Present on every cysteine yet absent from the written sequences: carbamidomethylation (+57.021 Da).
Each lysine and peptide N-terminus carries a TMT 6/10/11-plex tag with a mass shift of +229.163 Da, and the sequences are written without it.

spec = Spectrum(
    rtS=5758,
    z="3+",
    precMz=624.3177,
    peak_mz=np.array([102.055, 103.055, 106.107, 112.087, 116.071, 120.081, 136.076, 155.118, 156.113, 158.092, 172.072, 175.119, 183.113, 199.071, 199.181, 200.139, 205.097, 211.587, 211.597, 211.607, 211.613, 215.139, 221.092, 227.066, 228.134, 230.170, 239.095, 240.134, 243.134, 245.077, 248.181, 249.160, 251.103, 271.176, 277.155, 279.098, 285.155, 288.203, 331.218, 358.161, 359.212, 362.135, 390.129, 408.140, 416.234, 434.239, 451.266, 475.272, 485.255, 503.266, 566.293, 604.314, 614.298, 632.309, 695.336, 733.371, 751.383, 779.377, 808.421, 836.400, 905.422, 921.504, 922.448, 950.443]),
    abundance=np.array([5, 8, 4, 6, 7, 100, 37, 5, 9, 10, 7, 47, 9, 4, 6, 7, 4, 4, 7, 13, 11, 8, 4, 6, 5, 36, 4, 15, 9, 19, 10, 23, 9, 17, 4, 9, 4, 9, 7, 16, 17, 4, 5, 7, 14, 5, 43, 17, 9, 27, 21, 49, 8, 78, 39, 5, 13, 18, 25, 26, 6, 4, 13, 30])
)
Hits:
- EGSEFGNLIEDYIR (confidence 0.99)
Mods: only the fixed ones | Precursor mass error: +0.1 ppm | Matched intensity: 87% | From protein: adenylate kinase (Cmpk, Q8IGD0) | Residues: 156-169 | Measured neutral mass: 1869.931 Da | Order not fixed by the main ion series: none
Fragment annotation: 120.081 (immonium F) | 632.309 (b4) | 604.314 (a4) | 175.119 (y1) | 451.266 (y3) | 695.336 (y5) | 136.076 (immonium Y) | 230.170 (whole tag) | 950.443 (b7) | 503.266 (b3) | 836.400 (b6) | 808.421 (y6) | 249.160 (YI-CO internal) | 566.293 (y4) | 245.077 (ED internal) | 779.377 (b5) | 359.212 (b1) | 475.272 (a3) | 271.176 (y2-NH3) | 358.161 (IED internal) | 416.234 (b2) | 751.383 (a5) | 922.448 (a7) | 158.092 (y1-NH3) | 485.255 (b3-H2O) | 279.098 (DY internal) | 288.203 (y2) | 251.103 (DY-CO internal) | 243.134 (IE internal) | 215.139 (IE-CO internal) | 614.298 (b4-H2O) | 331.218 (a1) | 200.139 (NL-CO internal) | 408.140 (EDY internal) | 172.072 (GN internal) | 112.087 (immonium R-NH3) | 227.066 (ED-H2O internal) | 102.055 (immonium E) | 390.129 (EDY-H2O internal) | 434.239 (y3-NH3) | 228.134 (NL internal) | 205.097 (FG internal) | 921.504 (y7) | 285.155 (GNL internal) | 277.155 (YI internal)

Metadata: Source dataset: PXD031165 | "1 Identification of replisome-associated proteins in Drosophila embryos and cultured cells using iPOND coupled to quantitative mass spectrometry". The sample under study is from Drosophila melanogaster. The sample: material: whole embryos; time: 3-5 h after egg laying (post-MZT); extract: iPOND streptavidin pull-down of EdU-labelled nascent chromatin; multiplexed conditions: EdU pulse and thymidine chase replicates. The peptides come from proteins digested with trypsin. Fragmentation was carried out by HCD.